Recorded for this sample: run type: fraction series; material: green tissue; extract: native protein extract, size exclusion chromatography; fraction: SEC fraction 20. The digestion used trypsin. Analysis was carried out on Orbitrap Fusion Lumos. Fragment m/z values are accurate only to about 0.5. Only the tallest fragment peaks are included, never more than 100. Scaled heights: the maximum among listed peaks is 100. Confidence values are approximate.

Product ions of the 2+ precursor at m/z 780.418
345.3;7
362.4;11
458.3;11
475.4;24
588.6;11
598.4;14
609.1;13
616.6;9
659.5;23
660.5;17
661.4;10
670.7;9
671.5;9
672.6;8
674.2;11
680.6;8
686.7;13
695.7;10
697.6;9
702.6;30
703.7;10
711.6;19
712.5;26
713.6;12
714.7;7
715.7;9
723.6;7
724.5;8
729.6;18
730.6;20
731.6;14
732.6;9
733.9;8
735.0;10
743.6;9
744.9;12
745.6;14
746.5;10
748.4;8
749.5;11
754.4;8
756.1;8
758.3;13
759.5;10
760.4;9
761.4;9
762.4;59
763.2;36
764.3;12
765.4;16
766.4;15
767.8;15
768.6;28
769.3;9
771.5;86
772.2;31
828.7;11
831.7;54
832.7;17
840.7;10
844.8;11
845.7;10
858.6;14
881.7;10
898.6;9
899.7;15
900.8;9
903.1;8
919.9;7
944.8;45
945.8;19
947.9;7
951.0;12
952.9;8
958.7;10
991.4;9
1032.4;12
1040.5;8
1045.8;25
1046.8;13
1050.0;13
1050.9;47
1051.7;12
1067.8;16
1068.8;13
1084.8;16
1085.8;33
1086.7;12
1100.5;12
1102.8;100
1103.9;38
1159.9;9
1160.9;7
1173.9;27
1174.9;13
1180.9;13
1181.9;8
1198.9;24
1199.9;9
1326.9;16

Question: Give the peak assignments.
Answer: 345.3: y3-NH3, 362.4: y3, 458.3: b5, 475.4: y4, 588.6: y5, 695.7: y13++, 702.6: y6, 703.7: y6 iso1, 711.6: b8-H2O, 729.6: b8, 771.5: prec-H2O++, 831.7: y7, 832.7: y7 iso1, 840.7: b9-H2O, 858.6: b9, 944.8: y8, 945.8: y8 iso1, 1045.8: y9, 1046.8: y9 iso1, 1067.8: b11-H2O, 1068.8: b11-H2O iso1, 1084.8: y10-H2O, 1085.8: b11, 1086.7: b11 iso1, 1102.8: y10, 1103.9: y10 iso1, 1173.9: y11, 1174.9: y11 iso1, 1180.9: b12-H2O, 1198.9: b12, 1199.9: b12 iso1, 1326.9: b13

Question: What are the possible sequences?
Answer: IGDTAGTLENIIQSK - almost certain, 99%

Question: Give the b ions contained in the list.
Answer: b5, b8, b9, b11, b12 and b13.

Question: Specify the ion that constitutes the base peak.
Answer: What appears at m/z 1102.8 is y10, namely the last 10 residues (GTLENIIQSK), charge 1+.